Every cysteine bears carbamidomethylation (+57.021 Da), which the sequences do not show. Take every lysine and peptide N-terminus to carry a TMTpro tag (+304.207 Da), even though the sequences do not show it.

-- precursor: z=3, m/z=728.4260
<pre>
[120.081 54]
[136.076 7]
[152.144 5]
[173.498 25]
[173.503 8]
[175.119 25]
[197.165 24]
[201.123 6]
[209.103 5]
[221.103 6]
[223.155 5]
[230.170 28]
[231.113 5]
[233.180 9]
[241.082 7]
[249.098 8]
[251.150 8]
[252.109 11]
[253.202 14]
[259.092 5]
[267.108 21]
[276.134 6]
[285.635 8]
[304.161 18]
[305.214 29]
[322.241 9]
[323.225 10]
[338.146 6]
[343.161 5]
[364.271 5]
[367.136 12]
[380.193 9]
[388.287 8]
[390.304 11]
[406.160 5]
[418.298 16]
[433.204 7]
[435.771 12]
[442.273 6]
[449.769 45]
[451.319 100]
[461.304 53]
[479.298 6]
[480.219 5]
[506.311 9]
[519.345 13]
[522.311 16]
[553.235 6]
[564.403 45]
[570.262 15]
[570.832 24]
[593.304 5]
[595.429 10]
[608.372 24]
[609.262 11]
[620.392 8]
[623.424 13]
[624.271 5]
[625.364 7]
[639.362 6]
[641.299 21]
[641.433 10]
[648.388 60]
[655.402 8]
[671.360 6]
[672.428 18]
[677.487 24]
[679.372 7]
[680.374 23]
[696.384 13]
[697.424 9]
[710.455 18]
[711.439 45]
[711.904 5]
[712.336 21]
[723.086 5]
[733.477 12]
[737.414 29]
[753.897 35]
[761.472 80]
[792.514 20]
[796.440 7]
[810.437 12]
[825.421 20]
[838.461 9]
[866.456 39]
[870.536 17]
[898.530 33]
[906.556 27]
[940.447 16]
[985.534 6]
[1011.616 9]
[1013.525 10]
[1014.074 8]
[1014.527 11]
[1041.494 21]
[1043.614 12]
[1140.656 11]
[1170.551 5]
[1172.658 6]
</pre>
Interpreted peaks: 305.214 tag ion, 343.161 int(NDL), 367.136 int(HND), 380.193 int(ELH), 390.304 a1, 418.298 b1, 449.769 b5 2+, 451.319 y1, 480.219 int(HNDL), 506.311 b6 2+, 519.345 b2, 522.311 y6 2+, 564.403 y2, 570.832 b7 2+, 620.392 a3, 639.362 b8 2+, 648.388 b3, 677.487 y3, 696.384 b9 2+, 711.904 y9 2+, 733.477 a4, 753.897 b10 2+, 761.472 b4, 792.514 y4, 810.437 b11 2+, 870.536 a5, 898.530 b5, 906.556 y5, 1011.616 b6, 1043.614 y6, 1140.656 b7, 1172.658 y7
Possible identities:
1) LTELHLEHNDLIK: very strong
PTMs: only the fixed ones; Chemical formula: C86[13C]14H165N21[15N]4O28; Monoisotopic mass: 2182.2607 Da; Intensity explained: 44%; Bonds covered: 12 of 12; Order taken from the database: none

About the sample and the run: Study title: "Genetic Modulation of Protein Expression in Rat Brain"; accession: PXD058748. The analysed material came from Rattus norvegicus. Sample conditions: material: whole brain. Peptides were produced with trypsin as the protease. These are HCD spectra acquired on Orbitrap Fusion.